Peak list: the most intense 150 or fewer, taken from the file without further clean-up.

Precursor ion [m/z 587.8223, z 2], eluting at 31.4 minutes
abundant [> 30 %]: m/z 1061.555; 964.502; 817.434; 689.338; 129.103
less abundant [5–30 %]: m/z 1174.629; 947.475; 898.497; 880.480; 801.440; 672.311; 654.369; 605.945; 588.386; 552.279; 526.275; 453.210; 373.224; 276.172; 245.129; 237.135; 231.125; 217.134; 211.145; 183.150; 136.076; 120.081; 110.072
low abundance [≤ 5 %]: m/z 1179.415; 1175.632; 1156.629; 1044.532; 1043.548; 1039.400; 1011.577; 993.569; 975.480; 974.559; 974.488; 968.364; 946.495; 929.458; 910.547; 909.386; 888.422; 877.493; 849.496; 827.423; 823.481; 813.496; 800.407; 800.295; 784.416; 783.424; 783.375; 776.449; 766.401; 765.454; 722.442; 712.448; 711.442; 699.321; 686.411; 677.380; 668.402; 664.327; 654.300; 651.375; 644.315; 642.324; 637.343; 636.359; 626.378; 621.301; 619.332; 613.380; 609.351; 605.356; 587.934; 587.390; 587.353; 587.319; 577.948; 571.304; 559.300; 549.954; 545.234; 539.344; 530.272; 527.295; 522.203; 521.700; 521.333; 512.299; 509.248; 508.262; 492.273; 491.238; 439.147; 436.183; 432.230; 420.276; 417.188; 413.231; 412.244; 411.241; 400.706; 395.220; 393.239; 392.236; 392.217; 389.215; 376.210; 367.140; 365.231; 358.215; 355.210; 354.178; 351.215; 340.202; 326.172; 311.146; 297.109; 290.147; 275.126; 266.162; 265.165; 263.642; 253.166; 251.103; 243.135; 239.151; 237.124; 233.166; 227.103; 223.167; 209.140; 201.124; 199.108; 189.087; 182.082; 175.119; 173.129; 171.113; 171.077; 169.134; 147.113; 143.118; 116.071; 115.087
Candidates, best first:
1. LPFKHVRDY (0.99)
Molecular formula: C56H83N15O13; Backbone bonds with an ion: 8 of 8; Protein's organism: Homo sapiens; Measured neutral mass: 1173.630 Da
Assignments: 689.338: y5; 964.502: y7; 1061.555: y8; 817.434: y6; 217.134: int PF-CO; 552.279: y4; 110.072: imm H; 120.081: imm F; 183.150: a2; 136.076: imm Y; 211.145: b2; 245.129: int PF; 276.172: int FK; 453.210: y3; 672.311: y5-NH3; 237.135: int HV; 373.224: int PFK; 947.475: y7-NH3; 1043.548: y8-H2O; 340.202: b3-H2O; 800.407: y6-NH3; 209.140: int HV-CO; 765.454: int PFKHVR; 508.262: int HVRD; 1044.532: y8-NH3; 993.569: b8; 436.183: y3-NH3; 182.082: y1; 521.333: int KHVR; 400.706: y6-NH3++; 358.215: b3; 609.351: int PFKHV; 605.356: b5-H2O; 266.162: int KH; 413.231: int FKH; 393.239: int HVR; 512.299: int FKHV; 365.231: int KHV; 946.495: y7-H2O; 297.109: y2; 722.442: b6

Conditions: In terms of species, the sample is from Homo sapiens. Recorded for this sample: material: lung tumor tissue; clinical group: non-small cell lung carcinoma; extract: MHC class I immunoprecipitation (W6/32), eluted peptides. The peptides were not produced by a protease digestion step. Mass spectrometer: orbitrap.